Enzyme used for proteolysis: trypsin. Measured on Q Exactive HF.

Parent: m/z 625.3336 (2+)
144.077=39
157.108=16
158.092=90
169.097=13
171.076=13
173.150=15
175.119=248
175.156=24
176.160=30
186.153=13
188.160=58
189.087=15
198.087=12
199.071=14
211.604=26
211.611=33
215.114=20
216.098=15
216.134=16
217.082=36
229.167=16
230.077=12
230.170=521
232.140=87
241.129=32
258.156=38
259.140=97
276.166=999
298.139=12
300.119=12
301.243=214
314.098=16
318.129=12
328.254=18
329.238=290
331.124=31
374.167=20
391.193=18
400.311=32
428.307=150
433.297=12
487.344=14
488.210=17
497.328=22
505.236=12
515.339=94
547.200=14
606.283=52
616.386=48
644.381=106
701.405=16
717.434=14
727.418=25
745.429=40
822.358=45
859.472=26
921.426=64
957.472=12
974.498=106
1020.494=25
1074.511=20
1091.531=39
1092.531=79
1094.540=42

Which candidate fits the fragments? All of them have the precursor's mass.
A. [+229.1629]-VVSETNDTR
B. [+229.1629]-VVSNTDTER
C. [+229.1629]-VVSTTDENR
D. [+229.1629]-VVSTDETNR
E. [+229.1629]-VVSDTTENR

Pick A, [+229.1629]-VVSETNDTR. Matches among the b and y ions: 14 for A, 6 for B, 8 for C, 7 for D and 6 for E.

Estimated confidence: very strong, 99%
Peak annotations:
| m/z | ion |
|---|---|
| 276.166 | y2 |
| 230.170 | intact tag |
| 329.238 | b1 |
| 175.119 | y1 |
| 301.243 | a1 |
| 428.307 | b2 |
| 974.498 | b7 |
| 644.381 | b4 |
| 259.140 | y2-NH3 |
| 515.339 | b3 |
| 158.092 | y1-NH3 |
| 921.426 | y8 |
| 606.283 | y5 |
| 616.386 | a4 |
| 822.358 | y7 |
| 745.429 | b5 |
| 258.156 | y2-H2O |
| 217.082 | SE internal |
| 400.311 | a2 |
| 331.124 | TND internal |
| 859.472 | b6 |
| 727.418 | b5-H2O |
| 497.328 | b3-H2O |
| 374.167 | y3-NH3 |
| 391.193 | y3 |
| 488.210 | y4-NH3 |
| 157.108 | y1-H2O |
| 216.098 | TN internal |
| 189.087 | SE-CO internal |
| 487.344 | a3 |
| 199.071 | SE-H2O internal |
| 717.434 | a5 |
| 198.087 | TN-H2O internal |
| 230.077 | ND internal |
| 505.236 | y4 |
| 300.119 | SET-H2O internal |
| 318.129 | SET internal |
| 957.472 | b7-NH3 |